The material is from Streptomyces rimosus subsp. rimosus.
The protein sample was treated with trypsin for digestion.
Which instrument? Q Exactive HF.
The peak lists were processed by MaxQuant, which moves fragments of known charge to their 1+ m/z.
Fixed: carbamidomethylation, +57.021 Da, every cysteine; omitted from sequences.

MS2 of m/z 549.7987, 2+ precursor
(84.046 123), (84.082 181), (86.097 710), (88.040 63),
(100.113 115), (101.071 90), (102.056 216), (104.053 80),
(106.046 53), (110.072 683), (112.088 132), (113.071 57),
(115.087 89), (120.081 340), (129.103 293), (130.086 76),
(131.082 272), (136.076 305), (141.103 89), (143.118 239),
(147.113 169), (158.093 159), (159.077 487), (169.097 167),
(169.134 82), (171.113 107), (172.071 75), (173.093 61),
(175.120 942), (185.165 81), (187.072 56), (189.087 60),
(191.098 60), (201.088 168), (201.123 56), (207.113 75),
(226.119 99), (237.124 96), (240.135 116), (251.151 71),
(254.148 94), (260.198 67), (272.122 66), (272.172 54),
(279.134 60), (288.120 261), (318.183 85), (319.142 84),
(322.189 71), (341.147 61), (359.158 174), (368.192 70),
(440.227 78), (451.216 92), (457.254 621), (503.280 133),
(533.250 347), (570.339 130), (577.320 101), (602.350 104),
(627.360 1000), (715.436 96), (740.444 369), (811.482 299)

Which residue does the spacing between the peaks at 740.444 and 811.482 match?
The gap comes to 71.038. The residue that fits is alanine (A), residue mass 71.037.

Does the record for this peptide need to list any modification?
No, there is none to report.

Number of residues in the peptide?
It has 11 residues.

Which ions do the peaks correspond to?
175.120 → y1 +R
457.254 → y4 +PQG
570.339 → y5 +L
627.360 → y6 +G
740.444 → y7 +L
811.482 → y8 +A
159.077 → b2 +SA
288.120 → b3 +E
359.158 → b4 +A
158.093 → y1-NH3
440.227 → y4-NH3
341.147 → b4-H2O
131.082 → a2
143.118 → int(LG-CO)
171.113 → int(LG)
173.093 → int(AE-CO)
201.088 → int(AE)
226.119 → int(PQ)
84.046 → Imm-E-H2O
86.097 → Imm-L/I
101.071 → Imm-Q
102.056 → Imm-E
112.088 → Imm-R-NH3

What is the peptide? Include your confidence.
* SAEALGLPQGR [99%]